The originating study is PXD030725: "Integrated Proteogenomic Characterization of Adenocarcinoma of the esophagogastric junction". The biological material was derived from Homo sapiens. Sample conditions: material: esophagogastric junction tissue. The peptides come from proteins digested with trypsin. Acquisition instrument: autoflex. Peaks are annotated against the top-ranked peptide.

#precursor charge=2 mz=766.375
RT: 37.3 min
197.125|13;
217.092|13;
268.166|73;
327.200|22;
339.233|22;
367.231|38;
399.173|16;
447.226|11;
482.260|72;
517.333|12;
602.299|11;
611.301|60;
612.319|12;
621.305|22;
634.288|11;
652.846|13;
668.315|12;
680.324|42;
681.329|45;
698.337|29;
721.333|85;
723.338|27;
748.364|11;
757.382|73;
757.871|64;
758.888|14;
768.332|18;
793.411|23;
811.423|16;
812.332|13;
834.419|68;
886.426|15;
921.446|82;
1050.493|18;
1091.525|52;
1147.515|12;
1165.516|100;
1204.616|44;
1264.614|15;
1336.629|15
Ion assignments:
721.333 y(6)
834.419 y(7) +L
921.446 y(8) +S
1050.493 y(9) +E
1165.516 y(10) +D
668.315 y(12) 2+ +AV
197.125 b(2) +[Delta:H(2)C(2)]-LG
268.166 b(3) +A
367.231 b(4) +V
482.260 b(5) +D
611.301 b(6) +E
698.337 b(7) +S
811.423 b(8) +L
1147.515 y(10)-H2O
680.324 b(7)-H2O
793.411 b(8)-H2O
757.382 precursor-H2O 2+
757.871 precursor-NH3 2+
Shortlist:
1. [Delta:H(2)C(2)]-LGAVDESLSEETQK, 90%
Protein's organism: Homo sapiens
Order taken from the database: L1-G2, S9-K14